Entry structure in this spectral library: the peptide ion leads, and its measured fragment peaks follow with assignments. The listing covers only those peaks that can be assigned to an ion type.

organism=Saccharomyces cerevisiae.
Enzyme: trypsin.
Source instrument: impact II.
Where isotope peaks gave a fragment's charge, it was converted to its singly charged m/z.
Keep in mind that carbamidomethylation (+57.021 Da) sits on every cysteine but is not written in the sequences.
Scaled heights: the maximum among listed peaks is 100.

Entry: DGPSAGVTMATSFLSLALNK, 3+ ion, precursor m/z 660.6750
<peaks>
244.130;5 = y2-NH3
252.100;7 = b3-H2O
261.158;12 = y2
270.106;5 = b3
323.203;4 = y6++
339.129;11 = b4-H2O
374.239;21 = y3
410.167;19 = b5-H2O
445.279;24 = y4
467.185;6 = b6-H2O
485.199;6 = b6
496.791;7 = y9++
497.295;8 = y9++ iso1
558.361;20 = y5
584.270;17 = b7
645.395;100 = y6
667.305;31 = b8-H2O
685.320;28 = b8
758.481;57 = y7
816.364;11 = b9
887.394;14 = b10
895.489;6 = y18-H2O++
905.542;6 = y8
906.542;7 = y8 iso1
970.430;20 = b11-H2O
988.441;7 = b11
992.581;32 = y9
1057.466;9 = b12-H2O
1075.464;6 = b12
1093.623;15 = y10
1396.766;9 = y13
1605.885;6 = y16-H2O
1790.964;9 = y18-NH3
</peaks>
Probability: 0.99